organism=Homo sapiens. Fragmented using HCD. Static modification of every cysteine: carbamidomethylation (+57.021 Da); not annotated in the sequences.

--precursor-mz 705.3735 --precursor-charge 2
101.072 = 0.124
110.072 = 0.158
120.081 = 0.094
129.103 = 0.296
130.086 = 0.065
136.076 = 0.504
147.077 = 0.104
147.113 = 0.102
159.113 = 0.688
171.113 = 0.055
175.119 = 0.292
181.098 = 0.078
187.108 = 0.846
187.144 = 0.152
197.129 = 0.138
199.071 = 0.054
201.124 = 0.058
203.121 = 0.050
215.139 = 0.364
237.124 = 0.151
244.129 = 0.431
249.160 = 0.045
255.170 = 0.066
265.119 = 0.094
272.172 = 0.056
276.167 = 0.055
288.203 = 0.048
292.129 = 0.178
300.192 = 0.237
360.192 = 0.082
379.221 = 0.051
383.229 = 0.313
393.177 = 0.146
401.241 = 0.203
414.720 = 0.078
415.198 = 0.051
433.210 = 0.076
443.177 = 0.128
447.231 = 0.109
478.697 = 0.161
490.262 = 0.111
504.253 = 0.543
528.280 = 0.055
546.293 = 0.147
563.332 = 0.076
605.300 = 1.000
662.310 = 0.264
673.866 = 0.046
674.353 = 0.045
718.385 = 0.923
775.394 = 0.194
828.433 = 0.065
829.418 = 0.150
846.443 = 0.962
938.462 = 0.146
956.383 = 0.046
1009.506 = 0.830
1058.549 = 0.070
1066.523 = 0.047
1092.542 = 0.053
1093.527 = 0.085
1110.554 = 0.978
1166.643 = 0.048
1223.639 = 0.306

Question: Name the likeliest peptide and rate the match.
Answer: SVITYQLTGGNTR
Certainty: very high
Also possible: none found

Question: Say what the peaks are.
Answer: 101.072 imm(Q); 136.076 imm(Y); 159.113 a2+; 175.119 y1+; 187.108 b2+; 187.144 IT-CO internal; 197.129 IT-H2O internal; 215.139 IT internal; 237.124 TY-CO internal; 265.119 TY internal; 276.167 y2+; 292.129 YQ internal; 300.192 b3+; 383.229 b4-H2O+; 393.177 TYQ internal; 401.241 b4+; 414.720 y8-H2O++; 447.231 y4+; 504.253 y5+; 546.293 b5-H2O+; 605.300 y6+; 674.353 b6-H2O+; 718.385 y7+; 828.433 y8-H2O+; 829.418 y8-NH3+; 846.443 y8+; 1009.506 y9+; 1092.542 y10-H2O+; 1093.527 y10-NH3+; 1110.554 y10+; 1223.639 y11+